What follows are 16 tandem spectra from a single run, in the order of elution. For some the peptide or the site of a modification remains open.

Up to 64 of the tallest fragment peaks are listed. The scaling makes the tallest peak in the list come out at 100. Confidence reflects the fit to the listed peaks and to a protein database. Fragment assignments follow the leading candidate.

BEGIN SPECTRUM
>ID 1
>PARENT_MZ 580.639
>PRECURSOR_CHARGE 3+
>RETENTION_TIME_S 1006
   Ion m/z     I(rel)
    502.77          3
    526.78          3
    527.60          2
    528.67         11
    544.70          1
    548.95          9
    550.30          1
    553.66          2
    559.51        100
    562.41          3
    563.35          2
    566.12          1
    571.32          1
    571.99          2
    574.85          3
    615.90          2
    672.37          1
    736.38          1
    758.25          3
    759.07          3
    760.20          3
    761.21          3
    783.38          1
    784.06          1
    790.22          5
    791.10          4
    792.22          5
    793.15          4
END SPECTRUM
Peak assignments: b7^2 at 502.77
Rank 1: [TMTpro]-VAQSTGRPEM[Oxidation]STR, probability 0.90

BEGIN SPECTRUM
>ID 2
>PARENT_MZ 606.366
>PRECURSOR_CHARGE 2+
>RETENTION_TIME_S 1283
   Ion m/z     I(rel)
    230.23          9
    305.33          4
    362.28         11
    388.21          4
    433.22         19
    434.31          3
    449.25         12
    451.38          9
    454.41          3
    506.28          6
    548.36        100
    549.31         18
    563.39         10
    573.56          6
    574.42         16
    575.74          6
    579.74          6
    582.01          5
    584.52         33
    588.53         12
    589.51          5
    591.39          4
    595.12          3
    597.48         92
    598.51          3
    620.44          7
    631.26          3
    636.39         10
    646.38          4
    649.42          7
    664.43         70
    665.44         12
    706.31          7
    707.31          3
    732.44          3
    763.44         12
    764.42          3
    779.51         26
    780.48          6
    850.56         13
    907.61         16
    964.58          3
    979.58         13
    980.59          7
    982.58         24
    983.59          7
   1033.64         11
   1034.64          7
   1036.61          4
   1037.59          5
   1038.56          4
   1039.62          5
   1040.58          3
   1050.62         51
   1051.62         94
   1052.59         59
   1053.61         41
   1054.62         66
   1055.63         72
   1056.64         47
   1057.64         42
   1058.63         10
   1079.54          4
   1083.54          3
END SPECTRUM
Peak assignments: b1 at 362.28 | b2 at 449.25 | y1 at 451.38 | b3 at 506.28 | y2 at 548.36 | y2 13C at 549.31 | b4 at 563.39 | parent-H2O^2 at 597.48 | a5 at 636.39 | b5-H2O at 646.38 | y3 at 649.42 | b5 at 664.43 | b5 13C at 665.44 | y5 at 763.44 | y5 13C at 764.42 | y6 at 850.56
Rank 1: [TMTpro]-GSGGTPK[TMTpro], probability 0.99
Protein match: Cap-specific mRNA (nucleoside-2'-O-)-methyltransferase 1 (Cmtr1, Q5U2Z5)
Protein's organism: Rattus norvegicus

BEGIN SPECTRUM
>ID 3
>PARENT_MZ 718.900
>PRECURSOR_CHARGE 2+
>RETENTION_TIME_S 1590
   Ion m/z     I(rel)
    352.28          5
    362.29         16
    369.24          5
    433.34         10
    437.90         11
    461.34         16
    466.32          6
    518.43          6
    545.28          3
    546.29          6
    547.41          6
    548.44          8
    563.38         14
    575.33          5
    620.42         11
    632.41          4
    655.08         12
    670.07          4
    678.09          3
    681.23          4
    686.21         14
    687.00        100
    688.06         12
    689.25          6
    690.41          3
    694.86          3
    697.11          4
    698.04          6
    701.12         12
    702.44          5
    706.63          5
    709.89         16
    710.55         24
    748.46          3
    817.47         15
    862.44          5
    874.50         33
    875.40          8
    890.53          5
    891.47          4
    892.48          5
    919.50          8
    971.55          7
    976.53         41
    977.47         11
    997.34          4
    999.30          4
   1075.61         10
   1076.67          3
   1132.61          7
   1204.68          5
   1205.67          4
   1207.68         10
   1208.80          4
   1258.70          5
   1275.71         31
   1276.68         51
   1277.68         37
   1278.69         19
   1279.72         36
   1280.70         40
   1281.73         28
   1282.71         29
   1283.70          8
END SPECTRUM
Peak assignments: y3-NH3 at 352.28 | b1 at 362.29 | y3 at 369.24 | a2 at 433.34 | b2 at 461.34 | y4 at 466.32 | b3 at 518.43 | y5-H2O at 545.28 | y5-NH3 at 546.29 | a4 at 547.41 | y5 at 563.38 | b4 at 575.33 | y6 at 620.42 | b5 at 632.41 | parent-H2O^2 at 709.89 | y7 at 748.46 | b7 at 817.47 | y9 at 862.44 | b8 at 874.50 | b8 13C at 875.40 | y10 at 919.50 | b9 at 971.55 | y11 at 976.53 | y11 13C at 977.47 | y12 at 1075.61 | y12 13C at 1076.67
Rank 1: [TMTpro]-GVGGGGQGPPPPR, probability 0.99

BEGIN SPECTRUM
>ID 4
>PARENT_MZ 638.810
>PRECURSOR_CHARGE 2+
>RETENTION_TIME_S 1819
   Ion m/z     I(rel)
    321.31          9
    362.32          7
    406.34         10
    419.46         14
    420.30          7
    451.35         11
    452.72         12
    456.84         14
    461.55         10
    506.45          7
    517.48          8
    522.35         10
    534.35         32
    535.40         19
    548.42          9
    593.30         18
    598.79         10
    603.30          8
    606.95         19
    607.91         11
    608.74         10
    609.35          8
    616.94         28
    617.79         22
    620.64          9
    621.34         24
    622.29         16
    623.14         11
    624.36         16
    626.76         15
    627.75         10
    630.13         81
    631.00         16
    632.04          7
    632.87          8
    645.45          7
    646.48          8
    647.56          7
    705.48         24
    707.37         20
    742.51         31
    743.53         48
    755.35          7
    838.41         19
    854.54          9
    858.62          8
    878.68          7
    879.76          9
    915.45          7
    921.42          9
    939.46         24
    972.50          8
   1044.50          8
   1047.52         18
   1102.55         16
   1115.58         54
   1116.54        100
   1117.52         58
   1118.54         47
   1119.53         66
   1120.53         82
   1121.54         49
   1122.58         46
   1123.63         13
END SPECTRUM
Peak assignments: b1 at 362.32 | b2 at 522.35 | b3 at 593.30 | parent-H2O^2 at 630.13 | b4 at 707.37 | y6 at 755.35 | b5 at 838.41 | y7 at 915.45 | b6-H2O at 921.42 | b6 at 939.46 | b7 at 1102.55
Rank 1: [TMTpro]-GC[Carbamidomethyl]ANMTYR, probability 0.90
Protein match: Anoctamin (Ano10, A0ABK0LE79)
Protein's organism: Rattus norvegicus

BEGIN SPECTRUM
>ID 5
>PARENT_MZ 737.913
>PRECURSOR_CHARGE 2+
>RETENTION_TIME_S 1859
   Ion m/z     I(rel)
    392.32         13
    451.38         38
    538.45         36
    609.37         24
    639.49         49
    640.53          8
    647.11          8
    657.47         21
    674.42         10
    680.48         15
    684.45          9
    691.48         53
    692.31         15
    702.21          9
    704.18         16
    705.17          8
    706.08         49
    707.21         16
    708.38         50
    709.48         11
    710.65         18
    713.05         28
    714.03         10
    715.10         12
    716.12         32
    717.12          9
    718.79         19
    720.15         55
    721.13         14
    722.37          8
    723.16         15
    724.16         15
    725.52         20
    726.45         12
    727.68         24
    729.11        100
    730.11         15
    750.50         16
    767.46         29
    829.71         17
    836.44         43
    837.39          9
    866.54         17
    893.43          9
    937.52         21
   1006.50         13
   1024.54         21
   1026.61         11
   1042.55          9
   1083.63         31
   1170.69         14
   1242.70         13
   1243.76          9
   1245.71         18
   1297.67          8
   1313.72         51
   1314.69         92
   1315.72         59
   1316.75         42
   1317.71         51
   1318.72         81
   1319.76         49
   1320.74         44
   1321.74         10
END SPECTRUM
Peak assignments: b1 at 392.32 | y1 at 451.38 | y2 at 538.45 | b3 at 609.37 | y3 at 639.49 | y3 13C at 640.53 | b4 at 708.38 | b4 13C at 709.48 | parent-H2O^2 at 729.11 | y4-NH3 at 750.50 | y4 at 767.46 | b5 at 836.44 | b5 13C at 837.39 | y5 at 866.54 | b6 at 937.52 | b7-H2O at 1006.50 | b7 at 1024.54 | y6 at 1026.61 | y7 at 1083.63
Rank 1: [TMTpro]-SGC[Carbamidomethyl]VQTSK[TMTpro], probability 0.99
Protein match: Inactive rhomboid protein 1 (Rhbdf1, Q499S9)
Protein's organism: Rattus norvegicus

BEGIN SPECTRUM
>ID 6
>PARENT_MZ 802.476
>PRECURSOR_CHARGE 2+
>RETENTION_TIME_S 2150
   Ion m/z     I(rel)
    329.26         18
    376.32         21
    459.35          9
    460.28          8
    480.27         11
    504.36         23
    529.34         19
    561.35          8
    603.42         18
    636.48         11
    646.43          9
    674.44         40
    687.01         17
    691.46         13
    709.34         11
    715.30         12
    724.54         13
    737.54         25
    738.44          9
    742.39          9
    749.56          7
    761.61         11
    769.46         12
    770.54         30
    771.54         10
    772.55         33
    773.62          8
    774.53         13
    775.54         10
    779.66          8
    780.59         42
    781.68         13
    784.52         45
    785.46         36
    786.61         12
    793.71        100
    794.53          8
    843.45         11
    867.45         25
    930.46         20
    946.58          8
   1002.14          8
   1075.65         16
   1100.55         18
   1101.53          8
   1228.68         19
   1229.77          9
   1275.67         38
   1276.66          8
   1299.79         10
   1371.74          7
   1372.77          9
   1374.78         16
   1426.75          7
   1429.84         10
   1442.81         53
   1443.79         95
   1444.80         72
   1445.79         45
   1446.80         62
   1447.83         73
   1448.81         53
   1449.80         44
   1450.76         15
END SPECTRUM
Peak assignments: y4 at 480.27 | b6^2 at 636.48 | b7^2 at 687.01 | y6-H2O at 691.46 | y6 at 709.34 | b1 at 737.54 | b1 13C at 738.44 | y7 at 780.59 | y7 13C at 781.68 | parent-H2O^2 at 793.71 | y8 at 867.45 | b7 at 1372.77 | b8 at 1429.84
Rank 1: [TMTpro]-K[TMTpro]SATQFTGR, probability 0.90

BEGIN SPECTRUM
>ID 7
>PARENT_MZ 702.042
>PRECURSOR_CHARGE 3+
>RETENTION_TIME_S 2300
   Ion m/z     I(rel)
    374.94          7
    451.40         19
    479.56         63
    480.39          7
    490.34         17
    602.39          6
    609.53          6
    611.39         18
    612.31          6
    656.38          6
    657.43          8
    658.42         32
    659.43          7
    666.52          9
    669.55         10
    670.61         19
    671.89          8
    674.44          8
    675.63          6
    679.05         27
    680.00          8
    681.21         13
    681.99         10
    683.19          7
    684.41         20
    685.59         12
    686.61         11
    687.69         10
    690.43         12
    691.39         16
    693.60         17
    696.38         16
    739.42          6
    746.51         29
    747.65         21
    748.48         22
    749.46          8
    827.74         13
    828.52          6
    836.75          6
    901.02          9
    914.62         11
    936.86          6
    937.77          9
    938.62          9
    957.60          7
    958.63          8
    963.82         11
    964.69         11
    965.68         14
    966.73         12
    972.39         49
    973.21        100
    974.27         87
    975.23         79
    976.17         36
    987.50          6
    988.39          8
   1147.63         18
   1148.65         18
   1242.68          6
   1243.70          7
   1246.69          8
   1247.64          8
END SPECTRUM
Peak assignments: y1 at 451.40 | b6^2 at 479.56 | a2 at 490.34 | y2 at 611.39 | y2 13C at 612.31 | b3-H2O at 656.38 | b3-NH3 at 657.43 | y9-H2O^2 at 658.42 | b3 at 674.44 | parent-H2O^3 at 696.38 | y3 at 739.42 | b12^2 at 827.74 | b6 at 957.60 | y7 at 1147.63
Rank 1: [TMTpro]-NVRPADSGTYQC[Carbamidomethyl]K[TMTpro], probability 0.90
Protein match: Coxsackie virus and adenovirus receptor-like 1 (Cxadrl1, G3V9H2)
Protein's organism: Rattus norvegicus

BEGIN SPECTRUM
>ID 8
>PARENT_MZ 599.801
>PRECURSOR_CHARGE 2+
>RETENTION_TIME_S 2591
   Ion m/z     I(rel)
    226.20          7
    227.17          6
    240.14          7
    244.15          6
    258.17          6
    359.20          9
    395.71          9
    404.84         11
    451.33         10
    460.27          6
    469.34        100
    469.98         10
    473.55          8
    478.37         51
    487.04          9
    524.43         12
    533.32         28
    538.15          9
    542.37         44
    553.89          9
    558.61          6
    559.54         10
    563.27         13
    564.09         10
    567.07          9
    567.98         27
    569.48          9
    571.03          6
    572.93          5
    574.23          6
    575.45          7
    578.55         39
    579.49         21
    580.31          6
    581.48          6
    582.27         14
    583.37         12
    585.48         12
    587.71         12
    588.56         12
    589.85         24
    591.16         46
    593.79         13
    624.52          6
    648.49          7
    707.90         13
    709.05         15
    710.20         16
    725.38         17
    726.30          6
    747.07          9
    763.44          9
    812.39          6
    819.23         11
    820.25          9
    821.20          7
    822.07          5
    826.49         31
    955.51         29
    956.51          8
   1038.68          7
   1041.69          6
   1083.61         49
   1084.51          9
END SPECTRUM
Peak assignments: y2-H2O at 226.20 | y2 at 244.15 | y5 at 575.45 | parent-H2O^2 at 591.16 | b3 at 624.52 | b4 at 725.38 | b4 13C at 726.30 | y7 at 763.44 | b5 at 826.49 | b6 at 955.51 | b6 13C at 956.51 | b7 at 1083.61 | b7 13C at 1084.51
Rank 1: [TMTpro]-MTSTTEQP, probability 0.98
Protein match: Neurabin-1 (Ppp1r9a, O35867)
Protein's organism: Rattus norvegicus

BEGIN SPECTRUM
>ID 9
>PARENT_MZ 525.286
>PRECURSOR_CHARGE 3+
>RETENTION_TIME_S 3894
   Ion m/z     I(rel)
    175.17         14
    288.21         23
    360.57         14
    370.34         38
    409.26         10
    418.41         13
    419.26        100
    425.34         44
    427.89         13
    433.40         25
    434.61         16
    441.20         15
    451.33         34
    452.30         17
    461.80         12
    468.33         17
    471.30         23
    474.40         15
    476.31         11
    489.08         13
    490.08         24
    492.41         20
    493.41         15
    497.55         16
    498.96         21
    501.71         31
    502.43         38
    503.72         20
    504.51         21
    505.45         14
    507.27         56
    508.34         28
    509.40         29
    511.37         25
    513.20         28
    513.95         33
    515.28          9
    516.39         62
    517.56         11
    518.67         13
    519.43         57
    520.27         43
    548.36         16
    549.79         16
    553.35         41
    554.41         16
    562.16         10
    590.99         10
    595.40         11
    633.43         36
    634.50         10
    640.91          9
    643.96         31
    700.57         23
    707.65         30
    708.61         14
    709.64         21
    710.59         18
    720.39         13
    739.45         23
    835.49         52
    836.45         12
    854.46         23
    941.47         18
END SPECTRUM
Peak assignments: y1 at 175.17 | y2 at 288.21 | y5^2 at 370.34 | b5-H2O^2 at 409.26 | b5^2 at 418.41 | y3 at 425.34 | y6^2 at 427.89 | y7^2 at 471.30 | a2 at 492.41 | b6-H2O^2 or b2-H2O at 502.43 | b6^2 at 511.37 | parent-H2O^3 at 519.43 | y4 at 553.35 | y4 13C at 554.41 | b3 at 633.43 | b3 13C at 634.50 | b8^2 at 643.96 | b9^2 at 700.57 | b4 at 720.39 | y5 at 739.45 | b5 at 835.49 | b5 13C at 836.45 | y6 at 854.46 | y7 at 941.47
Rank 1: [TMTpro]-SQLSDWQHLR, probability 0.99
Protein match: Sad1 and UNC84 domain containing 1 (Sun1, A0A8I6A5F2)
Protein's organism: Rattus norvegicus

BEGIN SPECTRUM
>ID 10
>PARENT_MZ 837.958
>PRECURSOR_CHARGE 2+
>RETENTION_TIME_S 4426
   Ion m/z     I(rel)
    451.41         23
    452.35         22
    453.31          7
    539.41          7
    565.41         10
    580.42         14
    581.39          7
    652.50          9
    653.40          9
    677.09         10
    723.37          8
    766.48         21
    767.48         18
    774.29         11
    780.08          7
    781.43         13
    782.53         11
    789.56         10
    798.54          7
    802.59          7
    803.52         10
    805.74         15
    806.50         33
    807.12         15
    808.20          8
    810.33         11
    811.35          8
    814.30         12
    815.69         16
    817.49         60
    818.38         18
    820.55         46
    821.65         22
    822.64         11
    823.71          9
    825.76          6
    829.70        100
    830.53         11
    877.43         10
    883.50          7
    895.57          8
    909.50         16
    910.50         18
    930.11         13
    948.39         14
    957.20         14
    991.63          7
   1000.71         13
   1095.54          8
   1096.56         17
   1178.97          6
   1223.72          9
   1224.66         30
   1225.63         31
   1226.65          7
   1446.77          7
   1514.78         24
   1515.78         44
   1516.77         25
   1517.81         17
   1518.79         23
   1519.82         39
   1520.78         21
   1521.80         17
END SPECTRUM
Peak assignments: y1 at 451.41 | b1 at 452.35 | b1 13C at 453.31 | b2 at 539.41 | y2 at 580.42 | y2 13C at 581.39 | b3 at 653.40 | y3 at 766.48 | b4 at 781.43 | b5 at 909.50 | b6 at 1095.54 | y7 at 1223.72 | b7 at 1224.66
Rank 1: [TMTpro]-FSNQQWEK[TMTpro], probability 0.99

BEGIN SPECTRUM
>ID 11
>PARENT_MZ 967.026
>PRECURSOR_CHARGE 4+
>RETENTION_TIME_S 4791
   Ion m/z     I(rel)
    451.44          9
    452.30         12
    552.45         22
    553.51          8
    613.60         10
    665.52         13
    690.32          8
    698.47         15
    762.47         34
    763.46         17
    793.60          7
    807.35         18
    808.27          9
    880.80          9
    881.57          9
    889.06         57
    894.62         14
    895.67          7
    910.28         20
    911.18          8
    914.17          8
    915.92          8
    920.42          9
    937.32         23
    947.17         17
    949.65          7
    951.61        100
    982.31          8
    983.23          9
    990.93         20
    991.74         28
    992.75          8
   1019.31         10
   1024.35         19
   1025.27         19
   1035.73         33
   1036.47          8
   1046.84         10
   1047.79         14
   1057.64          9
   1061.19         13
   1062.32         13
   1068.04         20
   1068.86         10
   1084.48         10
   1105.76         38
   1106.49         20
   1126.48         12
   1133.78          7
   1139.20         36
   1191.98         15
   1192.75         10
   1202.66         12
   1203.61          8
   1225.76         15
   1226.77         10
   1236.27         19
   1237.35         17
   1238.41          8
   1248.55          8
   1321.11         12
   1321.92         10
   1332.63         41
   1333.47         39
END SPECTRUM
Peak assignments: y1 at 451.44 | b1 at 452.30 | y2 at 552.45 | y2 13C at 553.51 | y8^2 at 613.60 | y3 at 665.52 | b4 at 762.47 | b4 13C at 763.46 | y4 at 793.60 | y5 at 894.62 | y5 13C at 895.67 | y13^2 at 910.28 | b13^2 at 1024.35 | y22^3 at 1035.73 | y6 at 1057.64 | y24^3 at 1106.49 | y14^2 at 1126.48 | b25^3 at 1139.20 | y15^2 at 1191.98 | b8 at 1202.66 | b8 13C at 1203.61 | y8 at 1225.76 | y8 13C at 1226.77 | y16^2 at 1248.55 | b18^2 at 1321.11 | y18^2 at 1332.63
Rank 1: [TMTpro]-M[Oxidation]PNVPNTQPAIMK[TMTpro]PTEEHPAYTQITK[TMTpro], probability 0.99
Protein match: Secretory carrier-associated membrane protein 1 (Scamp1, P56603)
Protein's organism: Rattus norvegicus

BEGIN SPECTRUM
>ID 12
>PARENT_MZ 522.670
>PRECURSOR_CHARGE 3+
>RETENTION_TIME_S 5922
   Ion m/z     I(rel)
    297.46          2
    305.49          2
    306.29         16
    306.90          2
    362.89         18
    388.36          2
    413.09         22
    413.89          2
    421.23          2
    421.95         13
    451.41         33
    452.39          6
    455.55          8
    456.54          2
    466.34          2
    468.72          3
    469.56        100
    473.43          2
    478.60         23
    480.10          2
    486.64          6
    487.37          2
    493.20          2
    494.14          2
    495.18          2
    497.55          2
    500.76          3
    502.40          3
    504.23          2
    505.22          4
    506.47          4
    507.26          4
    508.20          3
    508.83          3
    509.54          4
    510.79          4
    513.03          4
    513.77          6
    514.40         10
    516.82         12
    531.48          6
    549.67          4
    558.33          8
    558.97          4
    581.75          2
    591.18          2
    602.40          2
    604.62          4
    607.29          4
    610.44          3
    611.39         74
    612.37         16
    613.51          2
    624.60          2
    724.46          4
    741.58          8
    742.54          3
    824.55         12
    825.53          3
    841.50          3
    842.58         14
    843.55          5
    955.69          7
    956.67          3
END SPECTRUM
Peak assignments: y2^2 at 306.29 | b5-H2O^2 or y4^2 at 413.09 | b5^2 at 421.95 | y1 at 451.41 | y1 13C at 452.39 | b6-H2O^2 or y5^2 at 469.56 | b6^2 at 478.60 | b2-NH3 at 514.40 | parent-H2O^3 at 516.82 | b2 at 531.48 | b7^2 at 558.33 | b3-H2O at 610.44 | y2 at 611.39 | y2 13C at 612.37 | y3 at 724.46 | b4 at 741.58 | b4 13C at 742.54 | b5-H2O at 824.55 | b5 at 842.58 | b5 13C at 843.55 | b6 at 955.69 | b6 13C at 956.67
Rank 1: [TMTpro]-ILPLTIC[Carbamidomethyl]K[TMTpro], probability 0.99
Protein match: Complement component C7 (C7, A0ABK0M8W6)
Protein's organism: Rattus norvegicus

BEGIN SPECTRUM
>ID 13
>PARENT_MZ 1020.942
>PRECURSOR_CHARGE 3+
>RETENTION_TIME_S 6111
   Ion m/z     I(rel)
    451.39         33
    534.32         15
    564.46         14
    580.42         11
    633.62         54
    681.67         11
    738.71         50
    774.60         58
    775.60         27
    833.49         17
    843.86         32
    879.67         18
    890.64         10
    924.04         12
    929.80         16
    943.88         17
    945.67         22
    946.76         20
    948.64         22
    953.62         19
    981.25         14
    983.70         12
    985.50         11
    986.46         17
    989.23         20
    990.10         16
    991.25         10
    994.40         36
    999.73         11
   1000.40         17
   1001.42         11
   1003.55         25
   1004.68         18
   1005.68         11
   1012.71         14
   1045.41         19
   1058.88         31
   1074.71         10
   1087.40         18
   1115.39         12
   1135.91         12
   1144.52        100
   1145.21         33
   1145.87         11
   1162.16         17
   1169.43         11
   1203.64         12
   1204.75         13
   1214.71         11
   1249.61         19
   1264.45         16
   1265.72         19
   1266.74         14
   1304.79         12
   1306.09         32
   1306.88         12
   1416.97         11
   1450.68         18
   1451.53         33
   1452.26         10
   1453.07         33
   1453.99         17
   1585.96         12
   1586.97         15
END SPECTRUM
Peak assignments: y1 at 451.39 | b2 at 534.32 | y2 at 564.46 | b6^2 at 633.62 | b8^2 at 738.71 | y4 at 774.60 | y4 13C at 775.60 | b5 at 833.49 | b10^2 at 843.86 | b12^2 at 929.80 | y6 at 945.67 | b13^2 at 994.40 | b14^2 at 1058.88 | y7 at 1074.71 | b15^2 at 1087.40 | b16^2 at 1144.52 | y8 at 1203.64 | y17^2 at 1214.71 | b18^2 at 1249.61 | y18^2 at 1264.45 | b6 at 1265.72 | b6 13C at 1266.74 | y9 at 1304.79 | b19^2 at 1306.09 | y12 at 1585.96
Rank 1: [TMTpro]-NDVSLK[TMTpro]PLPLATEEGNPLLK[TMTpro], probability 0.99

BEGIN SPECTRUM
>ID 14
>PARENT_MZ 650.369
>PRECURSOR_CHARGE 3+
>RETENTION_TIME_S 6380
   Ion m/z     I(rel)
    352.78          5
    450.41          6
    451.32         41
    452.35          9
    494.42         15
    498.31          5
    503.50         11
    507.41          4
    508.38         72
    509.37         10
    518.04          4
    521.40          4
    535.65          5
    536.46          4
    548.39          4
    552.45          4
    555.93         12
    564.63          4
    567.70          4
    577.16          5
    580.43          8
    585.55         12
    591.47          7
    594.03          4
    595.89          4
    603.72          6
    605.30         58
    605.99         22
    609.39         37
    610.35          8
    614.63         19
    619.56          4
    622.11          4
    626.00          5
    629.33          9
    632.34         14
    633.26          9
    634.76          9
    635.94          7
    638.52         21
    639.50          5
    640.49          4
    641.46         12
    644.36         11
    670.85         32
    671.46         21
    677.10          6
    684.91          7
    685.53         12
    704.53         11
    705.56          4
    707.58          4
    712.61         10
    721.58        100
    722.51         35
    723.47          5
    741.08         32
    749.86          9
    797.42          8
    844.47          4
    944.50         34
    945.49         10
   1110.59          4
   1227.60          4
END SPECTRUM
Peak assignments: y1 at 451.32 | y7-H2O^2 at 494.42 | y7^2 at 503.50 | y2 at 508.38 | y2 13C at 509.37 | b6^2 at 521.40 | b7-H2O^2 at 555.93 | y3-H2O at 591.47 | b8-H2O^2 at 605.30 | y3 at 609.39 | y3 13C at 610.35 | b8^2 at 614.63 | y9-H2O^2 at 632.34 | y9^2 at 641.46 | parent-H2O^3 at 644.36 | b9^2 at 670.85 | y4-H2O at 704.53 | b10-H2O^2 at 712.61 | b10^2 at 721.58 | y4 at 722.51 | y4 13C at 723.47 | b11-H2O^2 at 741.08 | b11^2 or y11^2 at 749.86 | b4 at 797.42 | b5 at 944.50 | b5 13C at 945.49 | b7-H2O at 1110.59 | b8 at 1227.60
Rank 1: [TMTpro]-FDTEFPSVLTGK[TMTpro], probability 0.99
Protein match: RCG38117 (Chic1, A6IUY9)
Protein's organism: Rattus norvegicus

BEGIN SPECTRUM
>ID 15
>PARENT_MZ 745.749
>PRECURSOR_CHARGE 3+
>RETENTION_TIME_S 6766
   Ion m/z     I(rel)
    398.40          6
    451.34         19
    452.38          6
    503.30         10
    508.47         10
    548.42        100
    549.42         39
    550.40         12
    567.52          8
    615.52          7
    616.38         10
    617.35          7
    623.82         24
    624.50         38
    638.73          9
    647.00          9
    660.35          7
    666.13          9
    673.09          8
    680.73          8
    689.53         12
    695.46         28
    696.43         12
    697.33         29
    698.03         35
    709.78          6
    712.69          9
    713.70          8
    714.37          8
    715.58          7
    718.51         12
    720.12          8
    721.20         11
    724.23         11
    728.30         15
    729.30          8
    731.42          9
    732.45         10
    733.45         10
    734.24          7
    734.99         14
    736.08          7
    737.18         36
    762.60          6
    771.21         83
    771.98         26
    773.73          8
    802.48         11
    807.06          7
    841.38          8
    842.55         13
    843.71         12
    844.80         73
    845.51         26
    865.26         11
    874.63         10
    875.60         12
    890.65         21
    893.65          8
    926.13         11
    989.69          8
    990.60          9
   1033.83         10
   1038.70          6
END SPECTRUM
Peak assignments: y1 at 451.34 | y1 13C at 452.38 | b7^2 at 503.30 | y2 at 548.42 | y2 13C at 549.42 | b8^2 at 567.52 | b9^2 at 623.82 | b4 at 660.35 | y3 at 695.46 | y3 13C at 696.43 | b10^2 at 697.33 | a5 at 733.45 | b11^2 at 771.21 | y4 at 842.55 | b12^2 or y11^2 at 844.80 | b6 at 890.65 | y5 at 989.69
Rank 1: [TMTpro]-GANLTEDQIFFFPK[TMTpro], probability 0.99

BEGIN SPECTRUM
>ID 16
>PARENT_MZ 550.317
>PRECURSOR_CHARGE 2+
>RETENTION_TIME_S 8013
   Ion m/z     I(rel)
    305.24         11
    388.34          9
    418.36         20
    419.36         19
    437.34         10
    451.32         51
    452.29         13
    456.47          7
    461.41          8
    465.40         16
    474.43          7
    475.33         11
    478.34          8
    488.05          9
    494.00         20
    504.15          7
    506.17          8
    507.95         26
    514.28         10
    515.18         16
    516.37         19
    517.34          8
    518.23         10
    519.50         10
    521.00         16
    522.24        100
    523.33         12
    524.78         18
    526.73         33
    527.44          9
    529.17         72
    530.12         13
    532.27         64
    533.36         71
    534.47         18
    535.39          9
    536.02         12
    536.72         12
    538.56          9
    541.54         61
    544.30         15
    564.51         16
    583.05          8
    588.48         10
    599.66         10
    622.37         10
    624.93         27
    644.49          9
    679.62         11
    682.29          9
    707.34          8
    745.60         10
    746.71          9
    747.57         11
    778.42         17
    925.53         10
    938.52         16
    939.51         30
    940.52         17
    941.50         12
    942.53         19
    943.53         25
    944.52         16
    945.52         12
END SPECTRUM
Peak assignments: b1 at 418.36 | b2 at 475.33 | y4 at 478.34 | parent-H2O^2 at 541.54 | b3 at 622.37 | y6 at 682.29 | b6 at 925.53
Rank 1: [TMTpro]-LGFM[Oxidation]VGR, probability 0.65 or another sequence or form, probability 0.35

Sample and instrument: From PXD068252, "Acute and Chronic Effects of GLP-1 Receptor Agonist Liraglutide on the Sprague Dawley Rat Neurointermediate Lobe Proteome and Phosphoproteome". Organism(s): Rattus norvegicus. Study of how the GLP-1 receptor agonist liraglutide changes the proteome and phosphoproteome of the rat neurointermediate lobe of the pituitary. Male and female rats received liraglutide or saline vehicle, either once (4 h) or daily for 14 days. Samples were TMT-labelled, pooled and fractionated. Proteolysis was carried out with trypsin. MS/MS on Orbitrap Fusion Lumos, fragmentation by CID. Fragment m/z values are accurate only to about 0.5.